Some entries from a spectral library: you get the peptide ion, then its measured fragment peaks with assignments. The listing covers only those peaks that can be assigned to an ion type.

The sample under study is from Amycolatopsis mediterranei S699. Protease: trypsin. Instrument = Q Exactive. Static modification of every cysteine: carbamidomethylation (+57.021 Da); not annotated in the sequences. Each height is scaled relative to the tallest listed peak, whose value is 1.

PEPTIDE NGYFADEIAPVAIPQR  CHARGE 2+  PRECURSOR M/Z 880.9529
[
136.0753:0.527 = imm(Y)
172.0719:0.213 = b(2)
175.1185:0.144 = y(1)
243.1316:0.033 = int. EI
334.1417:0.037 = int. FAD
335.1346:0.698 = b(3)
383.2007:0.116 = y(3)-NH3
400.2286:0.935 = y(3)
463.1797:0.044 = int. FADE
482.2029:0.053 = b(4)
513.3128:0.124 = y(4)
584.3477:0.124 = y(5)
779.3001:0.041 = b(7)-H2O
780.4692:1.000 = y(7)
851.5095:0.765 = y(8)
964.5906:0.338 = y(9)
1093.6376:0.266 = y(10)
1208.6558:0.317 = y(11)
1279.6981:0.386 = y(12)
1426.7759:0.319 = y(13)
]
Confidence: 0.99

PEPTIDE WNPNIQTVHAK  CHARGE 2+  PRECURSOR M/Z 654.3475
[
110.0713:0.056 = imm(H)
129.1019:0.146 = y(1)-H2O
147.1119:0.110 = y(1)
159.0915:0.631 = imm(W)
212.1029:0.265 = int. NP
218.1489:0.060 = y(2)
284.1022:0.659 = b(2)-NH3
301.1281:0.189 = b(2)
325.1855:0.117 = int. PNI
355.2084:0.213 = y(3)
453.2411:0.048 = int. PNIQ
495.7724:0.107 = y(9)-NH3++
504.2849:0.674 = y(9)++
555.3234:0.153 = y(5)
561.3024:0.051 = y(10)++
625.3000:0.043 = b(5)
645.8248:0.034 = p-NH3++
666.3530:0.062 = y(6)-NH3
683.3844:0.196 = y(6)
796.4642:0.170 = y(7)
910.5027:0.182 = y(8)
1007.5605:1.000 = y(9)
]
Confidence: 0.99

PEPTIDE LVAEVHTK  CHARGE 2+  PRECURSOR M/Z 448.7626
[
72.0813:0.449 = imm(V)
74.0606:0.026 = imm(T)
84.0449:0.023 = imm(E-H2O)
84.0812:0.085 = imm(K-NH3)
86.0968:0.874 = imm(L/I)
102.0553:0.019 = imm(E)
110.0714:0.139 = imm(H)
129.1022:0.204 = y(1)-H2O
130.0863:0.018 = y(1)-NH3
143.1177:0.046 = int. VA-CO
147.1129:0.028 = y(1)
171.1121:0.053 = int. VA
173.0923:0.018 = int. AE-CO
185.1646:1.000 = a(2)
201.0873:0.026 = int. AE
213.1593:0.236 = b(2)
237.1346:0.039 = int. VH
239.1133:0.057 = int. HT
248.1599:0.053 = y(2)
338.1826:0.018 = int. VHT
366.1778:0.021 = int. EVH
367.2092:0.067 = y(3)-H2O
385.2182:0.156 = y(3)
392.2217:0.019 = y(7)++
437.2138:0.112 = int. AEVH
466.2788:0.038 = y(4)-H2O
484.2870:0.108 = y(4)
595.3143:0.027 = y(5)-H2O
613.3311:0.071 = y(5)
666.3550:0.099 = y(6)-H2O
684.3664:0.559 = y(6)
783.4343:0.070 = y(7)
]
Confidence: 0.99